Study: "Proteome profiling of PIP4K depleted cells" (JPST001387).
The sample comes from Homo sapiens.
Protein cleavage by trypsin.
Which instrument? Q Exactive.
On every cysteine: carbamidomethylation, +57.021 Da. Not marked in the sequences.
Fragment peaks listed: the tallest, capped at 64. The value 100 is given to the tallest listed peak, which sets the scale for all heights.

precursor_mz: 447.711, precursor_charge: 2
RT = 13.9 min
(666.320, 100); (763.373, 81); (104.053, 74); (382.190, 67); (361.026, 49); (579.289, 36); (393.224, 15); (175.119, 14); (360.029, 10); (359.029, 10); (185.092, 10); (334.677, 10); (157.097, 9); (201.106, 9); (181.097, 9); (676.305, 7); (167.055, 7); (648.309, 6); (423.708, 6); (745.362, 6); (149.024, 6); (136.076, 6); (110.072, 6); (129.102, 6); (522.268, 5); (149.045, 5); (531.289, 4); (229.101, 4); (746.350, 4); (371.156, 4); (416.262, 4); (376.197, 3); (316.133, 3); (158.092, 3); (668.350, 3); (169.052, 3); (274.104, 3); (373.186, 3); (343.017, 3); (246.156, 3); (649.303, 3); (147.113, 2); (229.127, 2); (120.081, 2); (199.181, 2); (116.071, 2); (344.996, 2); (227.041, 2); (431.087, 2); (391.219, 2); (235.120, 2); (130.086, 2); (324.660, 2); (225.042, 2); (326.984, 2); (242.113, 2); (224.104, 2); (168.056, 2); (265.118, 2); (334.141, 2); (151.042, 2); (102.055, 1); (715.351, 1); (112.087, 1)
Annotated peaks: 175.119 is y1 | 246.156 is y2 | 393.224 is y3 | 522.268 is y4 | 579.289 is y5 | 666.320 is y6 | 763.373 is y7 | 382.190 is y7²⁺ | 229.101 is b2 | 316.133 is b3 | 158.092 is y1-NH3 | 229.127 is y2-NH3 | 376.197 is y3-NH3 | 648.309 is y6-H2O | 324.660 is y6-H2O²⁺ | 745.362 is y7-H2O | 746.350 is y7-NH3 | 373.186 is y7-H2O²⁺ | 201.106 is a2 | 157.097 is internal PS-CO | 185.092 is internal PS | 224.104 is internal PSG-H2O | 242.113 is internal PSG | 274.104 is internal SGE | 334.141 is internal GEF | 371.156 is internal PSGE | 102.055 is imm E | 104.053 is imm M | 112.087 is imm R-NH3 | 120.081 is imm F
Top candidate: MPSGEFAR
Reliability: 0.99
PTMs: none
Molecular formula: C38H59N11O12S
Explained intensity: 72%
Bonds covered: 7 of 7
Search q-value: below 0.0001
Organism: Homo sapiens
Observed mass: 893.407 Da
Order taken from the database: none